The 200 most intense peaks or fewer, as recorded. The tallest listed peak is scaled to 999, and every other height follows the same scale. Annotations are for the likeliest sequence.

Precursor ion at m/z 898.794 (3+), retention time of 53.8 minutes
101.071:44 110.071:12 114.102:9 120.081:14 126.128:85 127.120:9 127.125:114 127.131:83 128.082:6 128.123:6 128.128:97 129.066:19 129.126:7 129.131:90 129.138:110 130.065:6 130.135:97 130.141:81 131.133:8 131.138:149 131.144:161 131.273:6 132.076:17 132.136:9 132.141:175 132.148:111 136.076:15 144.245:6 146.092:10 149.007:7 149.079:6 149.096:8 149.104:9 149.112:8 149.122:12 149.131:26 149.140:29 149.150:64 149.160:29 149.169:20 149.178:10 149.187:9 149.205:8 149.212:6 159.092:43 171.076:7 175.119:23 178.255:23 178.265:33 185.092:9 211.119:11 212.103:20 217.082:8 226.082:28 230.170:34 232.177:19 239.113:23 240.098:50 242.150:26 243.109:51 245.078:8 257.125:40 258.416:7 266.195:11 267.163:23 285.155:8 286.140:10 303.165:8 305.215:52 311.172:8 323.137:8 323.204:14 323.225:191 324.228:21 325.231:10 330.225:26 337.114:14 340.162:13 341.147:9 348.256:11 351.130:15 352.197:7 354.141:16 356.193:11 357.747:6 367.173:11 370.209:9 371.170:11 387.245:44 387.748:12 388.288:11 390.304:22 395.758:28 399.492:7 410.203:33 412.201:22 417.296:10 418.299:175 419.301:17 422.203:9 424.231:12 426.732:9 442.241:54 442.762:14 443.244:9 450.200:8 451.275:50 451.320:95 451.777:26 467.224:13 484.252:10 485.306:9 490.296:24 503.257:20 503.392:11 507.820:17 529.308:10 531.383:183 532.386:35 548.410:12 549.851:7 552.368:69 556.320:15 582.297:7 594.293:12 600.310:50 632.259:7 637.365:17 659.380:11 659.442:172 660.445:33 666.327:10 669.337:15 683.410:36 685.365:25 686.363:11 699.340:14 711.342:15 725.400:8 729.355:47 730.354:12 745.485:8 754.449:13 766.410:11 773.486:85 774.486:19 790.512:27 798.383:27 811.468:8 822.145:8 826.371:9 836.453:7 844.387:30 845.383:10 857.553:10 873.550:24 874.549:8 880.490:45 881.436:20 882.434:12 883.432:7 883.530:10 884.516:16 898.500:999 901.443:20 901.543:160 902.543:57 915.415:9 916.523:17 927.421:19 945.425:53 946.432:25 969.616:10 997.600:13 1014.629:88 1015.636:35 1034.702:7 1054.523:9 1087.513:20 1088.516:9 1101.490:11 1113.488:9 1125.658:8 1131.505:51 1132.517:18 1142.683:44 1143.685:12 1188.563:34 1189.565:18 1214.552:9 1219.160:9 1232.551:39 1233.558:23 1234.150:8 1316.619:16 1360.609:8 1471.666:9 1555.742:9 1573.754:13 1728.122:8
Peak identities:
| m/z | ion |
|---|---|
| 175.119 | y1 +R |
| 418.299 | b1 +[+304.2071]-L |
| 531.383 | b2 +L |
| 659.442 | b3 +Q |
| 773.486 | b4 +N |
| 901.543 | b5 +Q |
| 1014.629 | b6 +I |
| 1142.683 | b7 +Q |
| 442.241 | y4-CH4SO |
| 600.310 | y6-CH4SO |
| 729.355 | y7-CH4SO |
| 945.425 | y9-CH4SO |
| 1131.505 | y10-CH4SO |
| 1232.551 | y11-CH4SO |
| 1360.609 | y12-CH4SO |
| 883.530 | b5-H2O |
| 884.516 | b5-NH3 |
| 997.600 | b6-NH3 |
| 1125.658 | b7-NH3 |
| 390.304 | a1 |
| 503.392 | a2 |
| 745.485 | a4 |
| 873.550 | a5 |
| 286.140 | internal TPS |
| 356.193 | internal LQN |
| 370.209 | internal QIQ |
| 371.170 | internal QNQ |
| 484.252 | internal LQNQ |
| 101.071 | imm. Q |
| 159.092 | imm. W |
| 305.215 | whole tag |
| 126.128 | tag reporter |
| 127.120 | tag reporter |
| 127.125 | tag reporter |
| 127.131 | tag reporter |
| 128.123 | tag reporter |
| 128.128 | tag reporter |
| 129.126 | tag reporter |
| 129.131 | tag reporter |
| 129.138 | tag reporter |
| 130.135 | tag reporter |
| 130.141 | tag reporter |
| 131.133 | tag reporter |
| 131.138 | tag reporter |
| 131.144 | tag reporter |
| 132.136 | tag reporter |
| 132.141 | tag reporter |
| 132.148 | tag reporter |
| 419.301 | b1 iso1 |
| 443.244 | y4-CH4SO iso1 |
| 532.386 | b2 iso1 |
| 660.445 | b3 iso1 |
| 730.354 | y7-CH4SO iso1 |
| 774.486 | b4 iso1 |
| 874.549 | a5 iso1 |
| 902.543 | b5 iso1 |
| 946.432 | y9-CH4SO iso1 |
| 1015.636 | b6 iso1 |
| 1132.517 | y10-CH4SO iso1 |
| 1143.685 | b7 iso1 |
| 1233.558 | y11-CH4SO iso1 |
Best candidate: [+304.2071]-LLQNQIQQQTWTDEGTPSM[+15.9949]R (90%)
PTMs: a TMTpro tag on the N-terminus and oxidation on M19
Chemical formula: C108[13C]7H185N31[15N]2O39S
Matched intensity: 48%
Bonds covered: 8 of 19
Protein's organism: Mus musculus
Order not shown by the fragments: Q8-M19

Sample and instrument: The sample material stems from Mus musculus. Digestion was done with trypsin. Instrument: Orbitrap Fusion Lumos (fragmentation by HCD).